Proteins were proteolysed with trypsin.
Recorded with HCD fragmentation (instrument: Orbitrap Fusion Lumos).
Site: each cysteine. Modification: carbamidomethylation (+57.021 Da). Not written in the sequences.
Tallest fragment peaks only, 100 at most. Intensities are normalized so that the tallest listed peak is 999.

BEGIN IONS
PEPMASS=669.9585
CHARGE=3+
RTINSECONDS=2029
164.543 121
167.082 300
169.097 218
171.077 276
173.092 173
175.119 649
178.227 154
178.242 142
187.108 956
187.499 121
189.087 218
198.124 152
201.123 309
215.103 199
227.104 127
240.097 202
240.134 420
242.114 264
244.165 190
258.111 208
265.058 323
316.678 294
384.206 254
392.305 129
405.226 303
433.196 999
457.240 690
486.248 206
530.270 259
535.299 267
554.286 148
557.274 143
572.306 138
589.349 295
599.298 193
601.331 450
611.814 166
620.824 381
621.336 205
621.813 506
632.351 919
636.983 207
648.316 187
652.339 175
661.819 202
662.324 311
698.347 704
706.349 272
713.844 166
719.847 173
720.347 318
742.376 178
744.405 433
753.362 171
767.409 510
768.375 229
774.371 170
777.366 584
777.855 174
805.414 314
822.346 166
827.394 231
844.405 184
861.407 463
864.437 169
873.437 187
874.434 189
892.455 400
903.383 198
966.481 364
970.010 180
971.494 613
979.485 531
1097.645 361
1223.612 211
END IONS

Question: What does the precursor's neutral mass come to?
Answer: 2006.854 Da, i.e. (m/z − 1.00728) × 3.

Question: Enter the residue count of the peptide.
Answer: The peptide is 18 residues long.

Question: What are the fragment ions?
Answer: 175.119: y1, 405.226: y3, 589.349: y5, 805.414: y7, 892.455: y8, 979.485: y9, 554.286: y10++, 611.814: y11++, 662.324: y12++, 719.847: y13++, 777.366: y14++, 189.087: b2, 874.434: y8-H2O, 861.407: y16-H3PO4++, 171.077: b2-H2O, 258.111: b3-H3PO4

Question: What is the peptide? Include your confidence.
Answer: {"STS[Phospho]VDDTDKSSSEAIMVR": "fairly high"}